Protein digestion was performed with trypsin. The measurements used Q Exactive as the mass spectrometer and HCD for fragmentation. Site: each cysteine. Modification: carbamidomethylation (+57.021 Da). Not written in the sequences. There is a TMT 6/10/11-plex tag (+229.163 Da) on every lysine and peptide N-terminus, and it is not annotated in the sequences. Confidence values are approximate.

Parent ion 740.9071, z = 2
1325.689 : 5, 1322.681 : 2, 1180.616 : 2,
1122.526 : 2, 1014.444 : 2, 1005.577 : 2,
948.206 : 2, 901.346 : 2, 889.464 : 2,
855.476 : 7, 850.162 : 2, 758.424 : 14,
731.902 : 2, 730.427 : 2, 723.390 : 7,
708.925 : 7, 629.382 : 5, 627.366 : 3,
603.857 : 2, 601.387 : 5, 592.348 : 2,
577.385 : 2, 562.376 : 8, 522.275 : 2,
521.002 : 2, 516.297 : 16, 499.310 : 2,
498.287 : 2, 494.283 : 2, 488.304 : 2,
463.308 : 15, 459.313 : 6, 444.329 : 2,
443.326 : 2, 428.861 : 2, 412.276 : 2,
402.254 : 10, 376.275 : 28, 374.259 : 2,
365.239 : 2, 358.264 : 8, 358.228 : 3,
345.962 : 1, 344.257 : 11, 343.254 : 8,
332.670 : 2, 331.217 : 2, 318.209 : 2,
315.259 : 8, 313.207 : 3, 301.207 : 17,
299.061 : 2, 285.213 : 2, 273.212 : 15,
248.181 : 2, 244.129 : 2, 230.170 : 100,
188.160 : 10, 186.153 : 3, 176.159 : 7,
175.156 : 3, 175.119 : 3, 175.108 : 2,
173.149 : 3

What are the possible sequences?
ATNLEMESK, 99%

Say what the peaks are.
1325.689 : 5 [unassigned], 1322.681 : 2 [unassigned], 1180.616 : 2 [y8],
1122.526 : 2 [unassigned], 1014.444 : 2 [unassigned], 1005.577 : 2 [unassigned],
948.206 : 2 [unassigned], 901.346 : 2 [unassigned], 889.464 : 2 [b6],
855.476 : 7 [unassigned], 850.162 : 2 [unassigned], 758.424 : 14 [b5],
731.902 : 2 [precursor-H2O++], 730.427 : 2 [a5], 723.390 : 7 [y4],
708.925 : 7 [unassigned], 629.382 : 5 [b4], 627.366 : 3 [unassigned],
603.857 : 2 [unassigned], 601.387 : 5 [a4], 592.348 : 2 [y3],
577.385 : 2 [unassigned], 562.376 : 8 [unassigned], 522.275 : 2 [unassigned],
521.002 : 2 [unassigned], 516.297 : 16 [b3], 499.310 : 2 [unassigned],
498.287 : 2 [b3-H2O], 494.283 : 2 [unassigned], 488.304 : 2 [a3],
463.308 : 15 [y2], 459.313 : 6 [unassigned], 444.329 : 2 [unassigned],
443.326 : 2 [unassigned], 428.861 : 2 [unassigned], 412.276 : 2 [unassigned],
402.254 : 10 [b2], 376.275 : 28 [y1], 374.259 : 2 [a2],
365.239 : 2 [unassigned], 358.264 : 8 [y1-H2O], 358.228 : 3 [unassigned],
345.962 : 1 [unassigned], 344.257 : 11 [unassigned], 343.254 : 8 [unassigned],
332.670 : 2 [unassigned], 331.217 : 2 [unassigned], 318.209 : 2 [unassigned],
315.259 : 8 [unassigned], 313.207 : 3 [unassigned], 301.207 : 17 [b1],
299.061 : 2 [unassigned], 285.213 : 2 [unassigned], 273.212 : 15 [a1],
248.181 : 2 [unassigned], 244.129 : 2 [unassigned], 230.170 : 100 [intact tag],
188.160 : 10 [unassigned], 186.153 : 3 [unassigned], 176.159 : 7 [unassigned],
175.156 : 3 [unassigned], 175.119 : 3 [unassigned], 175.108 : 2 [unassigned],
173.149 : 3 [unassigned]